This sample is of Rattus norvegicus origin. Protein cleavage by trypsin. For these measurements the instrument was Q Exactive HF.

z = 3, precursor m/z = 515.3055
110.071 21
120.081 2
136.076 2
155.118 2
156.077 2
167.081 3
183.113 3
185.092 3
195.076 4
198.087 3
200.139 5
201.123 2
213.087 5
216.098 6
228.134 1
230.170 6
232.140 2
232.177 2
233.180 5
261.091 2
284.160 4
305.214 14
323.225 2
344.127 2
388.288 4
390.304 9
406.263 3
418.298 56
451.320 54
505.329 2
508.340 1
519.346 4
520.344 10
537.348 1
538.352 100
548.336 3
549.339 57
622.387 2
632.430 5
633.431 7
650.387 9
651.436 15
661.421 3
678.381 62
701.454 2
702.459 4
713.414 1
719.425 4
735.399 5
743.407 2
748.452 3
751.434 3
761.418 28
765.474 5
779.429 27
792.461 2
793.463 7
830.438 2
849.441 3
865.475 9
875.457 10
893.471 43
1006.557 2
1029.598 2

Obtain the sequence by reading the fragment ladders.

The 3+ precursor ion, m/z 515.3055, has neutral mass 1542.895 Da.

Take water plus a proton (19.018) as the start and read the y series from the C-terminus:
y1 451.320: +432.302 = K(+304.21)
y2 538.352: +87.032 = S
y3 651.436: +113.084 = L/I
y4 765.474: +114.038 = N
How far from the last y ion to MH+? 778.43 = residues not identified by this step

b series, read from the N-terminus, beginning at a proton (1.007):
b1 418.298: +417.291 = L/I with the terminal +304.21
b2 549.339: +131.041 = M
b3 678.381: +129.042 = E
b4 779.429: +101.048 = T
b5 893.471: +114.042 = N
b6 1006.557: +113.086 = L/I
Beyond the last b ion, up to the whole peptide (MH+, less water): 519.33 = a gap, perhaps K(+304.21) + S

Spectrum assigned to (+304.21)-LMETNLSK(+304.21) (calc. 1542.894 Da). Telling L from I takes more than these masses.

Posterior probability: 99%
Peaks accounted for: 451.320 is y1 +K(+304.21) | 538.352 is y2 +S | 651.436 is y3 +L | 765.474 is y4 +N | 418.298 is b1 +(+304.21)-L | 549.339 is b2 +M | 678.381 is b3 +E | 779.429 is b4 +T | 893.471 is b5 +N | 1006.557 is b6 +L | 520.344 is y2-H2O | 633.431 is y3-H2O | 748.452 is y4-NH3 | 761.418 is b4-H2O | 875.457 is b5-H2O | 390.304 is a1 | 650.387 is a3 | 751.434 is a4 | 865.475 is a5 | 183.113 is internal-LS-H2O | 198.087 is internal-TN-H2O | 200.139 is internal-NL-CO | 201.123 is internal-LS | 216.098 is internal-TN | 228.134 is internal-NL | 261.091 is internal-ME | 305.214 is intact tag